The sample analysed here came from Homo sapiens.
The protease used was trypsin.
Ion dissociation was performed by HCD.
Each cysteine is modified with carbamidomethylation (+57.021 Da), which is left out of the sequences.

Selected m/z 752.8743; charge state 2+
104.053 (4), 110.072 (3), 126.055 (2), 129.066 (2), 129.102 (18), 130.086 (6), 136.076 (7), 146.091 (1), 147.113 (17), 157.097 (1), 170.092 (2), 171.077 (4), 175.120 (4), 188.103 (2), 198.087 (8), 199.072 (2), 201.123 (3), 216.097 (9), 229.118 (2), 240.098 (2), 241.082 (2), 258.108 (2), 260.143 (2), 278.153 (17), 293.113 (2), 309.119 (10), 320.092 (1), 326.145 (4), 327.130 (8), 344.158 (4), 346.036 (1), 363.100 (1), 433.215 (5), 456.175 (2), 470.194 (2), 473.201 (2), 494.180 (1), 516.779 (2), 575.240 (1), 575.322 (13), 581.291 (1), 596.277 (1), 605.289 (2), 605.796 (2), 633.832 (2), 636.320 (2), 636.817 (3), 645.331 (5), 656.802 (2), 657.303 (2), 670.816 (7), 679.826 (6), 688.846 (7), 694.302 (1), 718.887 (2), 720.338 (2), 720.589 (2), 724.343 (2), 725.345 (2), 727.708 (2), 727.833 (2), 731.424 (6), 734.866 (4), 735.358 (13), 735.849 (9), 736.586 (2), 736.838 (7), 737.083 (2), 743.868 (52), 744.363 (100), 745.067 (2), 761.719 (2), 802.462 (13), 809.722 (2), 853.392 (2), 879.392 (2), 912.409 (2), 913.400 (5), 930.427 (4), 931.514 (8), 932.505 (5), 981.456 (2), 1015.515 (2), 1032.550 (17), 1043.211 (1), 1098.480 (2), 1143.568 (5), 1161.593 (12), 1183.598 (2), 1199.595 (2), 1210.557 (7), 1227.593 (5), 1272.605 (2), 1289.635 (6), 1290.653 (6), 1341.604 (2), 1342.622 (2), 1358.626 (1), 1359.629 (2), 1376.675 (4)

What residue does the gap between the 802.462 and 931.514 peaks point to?
The residue matching the gap of 129.052 is glutamate (E), residue mass 129.043.

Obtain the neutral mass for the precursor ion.
Taking the proton mass 1.00728 off the m/z and then multiplying by 2 gives 1503.734 Da.

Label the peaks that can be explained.
Imm-M 104.053
y1-H2O 129.102
y1-NH3 130.086
y1 147.113
a2 188.103
b2-H2O 198.087
b2-NH3 199.072
internal SI 201.123
b2 216.097
internal QE-H2O 240.098
internal QE 258.108
y2-H2O 260.143
y2 278.153
b3-H2O 326.145
b3-NH3 327.130
b3 344.158
b4-NH3 456.175
b4 473.201
y9^2 516.779
y5 575.322
y10^2 581.291
b11-H2O^2 605.289
b11-NH3^2 605.796
y11-H2O^2 636.320
y11-NH3^2 636.817
y11^2 645.331
b12-H2O^2 670.816
b12^2 679.826
y12^2 688.846
y6 731.424
parent-H2O^2 743.868
parent-NH3^2 744.363
y7 802.462
b8-H2O 912.409
b8-NH3 913.400
b8 930.427
y8 931.514
y9-NH3 1015.515
y9 1032.550
y10-H2O 1143.568
y10 1161.593
a11 1199.595
b11-NH3 1210.557
b11 1227.593
y11-NH3 1272.605
y11 1289.635
b12-NH3 1341.604
b12 1358.626
b12 13C 1359.629
y12 1376.675

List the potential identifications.
QSQETEARPSIMK (secure, 99%)

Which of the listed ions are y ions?
y1, y2, y5, y6, y7, y8, y9, y10, y11 and y12.

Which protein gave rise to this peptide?
Zinc finger protein 638 (ZNF638, Q14966), residues 1489 to 1501.